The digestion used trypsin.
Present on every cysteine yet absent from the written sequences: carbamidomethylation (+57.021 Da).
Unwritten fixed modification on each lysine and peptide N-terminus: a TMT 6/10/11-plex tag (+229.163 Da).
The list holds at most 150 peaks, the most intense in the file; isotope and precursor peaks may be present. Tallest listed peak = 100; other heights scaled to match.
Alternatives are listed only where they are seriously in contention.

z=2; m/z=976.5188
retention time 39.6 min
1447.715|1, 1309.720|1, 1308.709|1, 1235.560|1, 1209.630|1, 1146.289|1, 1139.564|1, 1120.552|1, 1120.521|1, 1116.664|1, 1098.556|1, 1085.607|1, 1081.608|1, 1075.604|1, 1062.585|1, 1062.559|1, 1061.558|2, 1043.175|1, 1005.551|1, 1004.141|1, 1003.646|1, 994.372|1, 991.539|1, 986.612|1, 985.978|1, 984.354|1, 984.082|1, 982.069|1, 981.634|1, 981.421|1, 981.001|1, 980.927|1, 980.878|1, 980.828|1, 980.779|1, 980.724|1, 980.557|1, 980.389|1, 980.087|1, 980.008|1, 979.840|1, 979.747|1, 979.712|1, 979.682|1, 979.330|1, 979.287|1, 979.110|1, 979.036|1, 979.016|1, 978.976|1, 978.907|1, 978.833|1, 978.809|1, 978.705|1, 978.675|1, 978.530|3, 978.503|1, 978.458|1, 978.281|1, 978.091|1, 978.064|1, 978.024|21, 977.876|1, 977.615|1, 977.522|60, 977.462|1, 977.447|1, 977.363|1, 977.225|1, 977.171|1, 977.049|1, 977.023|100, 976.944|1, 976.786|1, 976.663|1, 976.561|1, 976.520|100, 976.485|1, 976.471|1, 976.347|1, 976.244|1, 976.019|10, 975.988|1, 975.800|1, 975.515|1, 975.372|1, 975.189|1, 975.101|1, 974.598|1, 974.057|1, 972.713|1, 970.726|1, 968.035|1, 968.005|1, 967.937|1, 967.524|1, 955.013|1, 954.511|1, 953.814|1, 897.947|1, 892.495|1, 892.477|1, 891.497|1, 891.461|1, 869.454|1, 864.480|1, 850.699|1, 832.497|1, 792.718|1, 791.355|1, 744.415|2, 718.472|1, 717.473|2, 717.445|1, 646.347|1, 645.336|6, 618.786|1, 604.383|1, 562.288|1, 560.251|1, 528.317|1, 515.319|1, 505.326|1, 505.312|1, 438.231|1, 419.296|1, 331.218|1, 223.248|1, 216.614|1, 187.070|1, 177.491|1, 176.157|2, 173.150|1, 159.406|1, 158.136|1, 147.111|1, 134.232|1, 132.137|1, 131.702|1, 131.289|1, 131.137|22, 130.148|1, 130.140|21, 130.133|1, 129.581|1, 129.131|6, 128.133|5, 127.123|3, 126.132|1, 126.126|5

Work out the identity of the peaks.
ion	m/z
y2	505.312
y3	604.383
y4	717.473
y5	832.497
y8	1061.558
b1	331.218
b5	645.336
b6	744.415
b7	891.461
b10	1120.552
b11	1235.560
b13	1447.715
precursor-18^2+	967.524
precursor-17^2+	968.005
precursor^2+	976.520
reporter ion	126.126
reporter ion	126.132
reporter ion	127.123
reporter ion	128.133
reporter ion	129.131
reporter ion	130.133
reporter ion	130.140
reporter ion	130.148
reporter ion	131.137
y4 isotope	718.472
precursor-18^2+ isotope	968.035
y8 isotope	1062.559

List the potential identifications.
TAGADVFGGDDLVEK
P(correct): 99%
Lower-ranked matches: none found

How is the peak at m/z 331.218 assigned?
The m/z 331.218 peak is b1, meaning the first residue (T), charge 1+.

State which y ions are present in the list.
y2, y3, y4, y5 and y8.